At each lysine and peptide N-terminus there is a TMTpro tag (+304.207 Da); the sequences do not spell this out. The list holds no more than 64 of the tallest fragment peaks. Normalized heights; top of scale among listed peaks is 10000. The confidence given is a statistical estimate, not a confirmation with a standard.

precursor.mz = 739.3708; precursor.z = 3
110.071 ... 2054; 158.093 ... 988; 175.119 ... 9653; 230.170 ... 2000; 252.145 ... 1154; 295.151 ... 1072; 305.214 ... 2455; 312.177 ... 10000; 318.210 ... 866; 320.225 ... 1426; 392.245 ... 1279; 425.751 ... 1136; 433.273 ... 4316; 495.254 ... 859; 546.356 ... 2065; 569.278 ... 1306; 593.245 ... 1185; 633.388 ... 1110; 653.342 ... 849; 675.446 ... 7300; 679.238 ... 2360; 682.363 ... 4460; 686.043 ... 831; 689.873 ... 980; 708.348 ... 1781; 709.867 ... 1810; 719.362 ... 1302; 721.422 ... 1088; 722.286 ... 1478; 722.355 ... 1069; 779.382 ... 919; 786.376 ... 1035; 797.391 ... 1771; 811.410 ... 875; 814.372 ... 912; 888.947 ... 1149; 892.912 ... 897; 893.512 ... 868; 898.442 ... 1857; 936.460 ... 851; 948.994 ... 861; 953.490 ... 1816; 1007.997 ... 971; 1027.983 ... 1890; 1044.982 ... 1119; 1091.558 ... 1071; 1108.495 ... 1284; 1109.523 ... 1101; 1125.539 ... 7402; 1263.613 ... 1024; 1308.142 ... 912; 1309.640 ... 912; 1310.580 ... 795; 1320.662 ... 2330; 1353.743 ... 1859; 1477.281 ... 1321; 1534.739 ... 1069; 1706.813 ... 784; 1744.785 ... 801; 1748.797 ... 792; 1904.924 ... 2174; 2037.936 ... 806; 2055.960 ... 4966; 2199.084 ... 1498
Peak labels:
mz,ion
175.119,y1 +R
312.177,y2 +H
569.278,y4 +QE
682.363,y5 +L
797.391,y6 +D
953.490,y7 +R
1125.539,y9 +GD
433.273,b1 +Q
546.356,b2 +L
633.388,b3 +S
1091.558,b7
1263.613,b9 +GD
1534.739,b11 +RD
1904.924,b14 +LQE
158.093,y1-NH3
295.151,y2-NH3
779.382,y6-H2O
936.460,y7-NH3
1310.580,y11-NH3
110.071,imm. H
305.214,whole tag
Likeliest peptide: QLSQQSDGDRDLQEHR (99%)
Chemical formula: C83[13C]7H147N29[15N]2O34 | Bonds covered: 10 of 15 | Protein's organism: Mus musculus

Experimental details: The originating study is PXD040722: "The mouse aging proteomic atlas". This sample is of Mus musculus origin. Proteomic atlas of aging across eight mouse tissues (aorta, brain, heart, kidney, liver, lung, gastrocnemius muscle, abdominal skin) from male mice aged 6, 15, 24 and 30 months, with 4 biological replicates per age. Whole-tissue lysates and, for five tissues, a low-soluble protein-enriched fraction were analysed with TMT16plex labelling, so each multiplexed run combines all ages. Conditions of this sample: strain: C57BL/6J; genotype: wild type; mixed in run: ages 6, 15, 24 and 30 months. The protease here was trypsin. Data were collected on Orbitrap Fusion Lumos.